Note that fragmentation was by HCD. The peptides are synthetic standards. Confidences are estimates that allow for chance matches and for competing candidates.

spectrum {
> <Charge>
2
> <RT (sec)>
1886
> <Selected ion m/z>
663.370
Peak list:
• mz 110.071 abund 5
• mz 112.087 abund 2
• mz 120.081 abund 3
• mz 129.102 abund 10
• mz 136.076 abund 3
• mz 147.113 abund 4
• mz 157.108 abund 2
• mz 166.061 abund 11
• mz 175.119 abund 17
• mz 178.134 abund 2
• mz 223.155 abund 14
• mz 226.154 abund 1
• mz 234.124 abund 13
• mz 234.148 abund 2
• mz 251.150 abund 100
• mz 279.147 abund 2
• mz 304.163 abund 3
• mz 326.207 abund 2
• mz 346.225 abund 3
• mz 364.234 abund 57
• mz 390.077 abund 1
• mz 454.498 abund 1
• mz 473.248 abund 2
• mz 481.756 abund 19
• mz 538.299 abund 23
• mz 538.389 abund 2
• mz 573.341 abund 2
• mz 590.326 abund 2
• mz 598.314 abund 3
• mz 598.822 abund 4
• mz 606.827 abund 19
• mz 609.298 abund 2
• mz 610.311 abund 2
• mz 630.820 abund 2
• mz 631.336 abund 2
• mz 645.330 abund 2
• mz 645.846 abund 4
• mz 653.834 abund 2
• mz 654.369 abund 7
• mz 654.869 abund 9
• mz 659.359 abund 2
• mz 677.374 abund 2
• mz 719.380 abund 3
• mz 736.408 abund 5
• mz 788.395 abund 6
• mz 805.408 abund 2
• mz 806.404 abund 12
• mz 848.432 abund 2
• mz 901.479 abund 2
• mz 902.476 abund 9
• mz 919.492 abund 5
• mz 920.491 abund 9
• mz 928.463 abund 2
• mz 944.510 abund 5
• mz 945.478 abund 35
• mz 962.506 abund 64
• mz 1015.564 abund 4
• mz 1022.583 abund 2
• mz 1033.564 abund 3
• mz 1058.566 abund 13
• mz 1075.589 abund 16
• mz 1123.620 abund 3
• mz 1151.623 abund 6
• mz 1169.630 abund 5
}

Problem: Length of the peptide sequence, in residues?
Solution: It has 10 residues.

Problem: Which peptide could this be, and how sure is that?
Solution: {"LHLPEYLRER": "99%"}

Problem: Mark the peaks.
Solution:
175.119: y1 +R
304.163: y2 +E
736.408: y5 +YLR
962.506: y7 +PE
481.756: y7++
1075.589: y8 +L
538.299: y8++
606.827: y9++ +H
251.150: b2 +LH
364.234: b3 +L
590.326: b5 +PE
1022.583: b8 +YLR
1151.623: b9 +E
157.108: y1-H2O
719.380: y5-NH3
848.432: y6-NH3
945.478: y7-NH3
473.248: y7-NH3++
1058.566: y8-NH3
598.314: y9-NH3++
346.225: b3-H2O
223.155: a2
1123.620: a9
654.369: prec-H2O++
788.395: internal-PEYLRE
110.071: immonium H
112.087: immonium R-NH3
136.076: immonium Y
654.869: prec-H2O++ isotope